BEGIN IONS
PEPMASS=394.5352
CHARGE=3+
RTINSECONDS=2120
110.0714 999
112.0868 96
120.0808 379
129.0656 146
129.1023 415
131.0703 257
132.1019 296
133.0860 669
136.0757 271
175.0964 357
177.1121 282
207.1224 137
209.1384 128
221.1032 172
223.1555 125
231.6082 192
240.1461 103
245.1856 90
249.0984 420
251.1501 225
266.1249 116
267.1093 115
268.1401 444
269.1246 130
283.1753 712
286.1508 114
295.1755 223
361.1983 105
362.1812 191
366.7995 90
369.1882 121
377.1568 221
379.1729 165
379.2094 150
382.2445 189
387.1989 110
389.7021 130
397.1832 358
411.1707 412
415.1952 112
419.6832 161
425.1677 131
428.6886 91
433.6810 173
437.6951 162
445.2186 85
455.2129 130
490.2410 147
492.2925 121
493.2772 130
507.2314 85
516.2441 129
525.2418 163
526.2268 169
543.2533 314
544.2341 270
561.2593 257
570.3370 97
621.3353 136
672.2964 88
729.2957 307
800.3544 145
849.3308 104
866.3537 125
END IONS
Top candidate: EREEQQHLL, probability 0.99
Molecular formula: C49H80N16O18
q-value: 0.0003
Observed mass: 1180.584 Da
Order not fixed by the main ion series: E1-R2
Peak labels: 110.07: imm. H, 112.09: imm. R-NH3, 132.10: y1, 245.19: y2, 268.14: b2-H2O, 269.12: b2-NH3, 286.15: b2, 379.21: int(QHL), 382.24: y3, 387.20: a3, 397.18: b3-H2O, 415.20: b3, 492.29: y4-H2O, 493.28: y4-NH3, 516.24: a4, 526.23: b4-H2O, 543.25: int(REEQ), 544.23: b4, 621.34: y5-NH3, 672.30: b5, 800.35: b6

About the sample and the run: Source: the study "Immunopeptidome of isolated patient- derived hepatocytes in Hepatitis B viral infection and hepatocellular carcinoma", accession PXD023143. Taxon: Homo sapiens. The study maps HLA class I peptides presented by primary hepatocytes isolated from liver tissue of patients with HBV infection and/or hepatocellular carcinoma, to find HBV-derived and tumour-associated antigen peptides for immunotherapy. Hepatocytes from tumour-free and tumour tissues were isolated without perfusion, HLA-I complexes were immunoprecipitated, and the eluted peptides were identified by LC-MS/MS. The sample: extract: HLA-I bound peptides (immunoprecipitation). Which protease was used? None; the peptides were measured undigested. The fragmentation method was HCD, and the measurements were made on Orbitrap Fusion Lumos.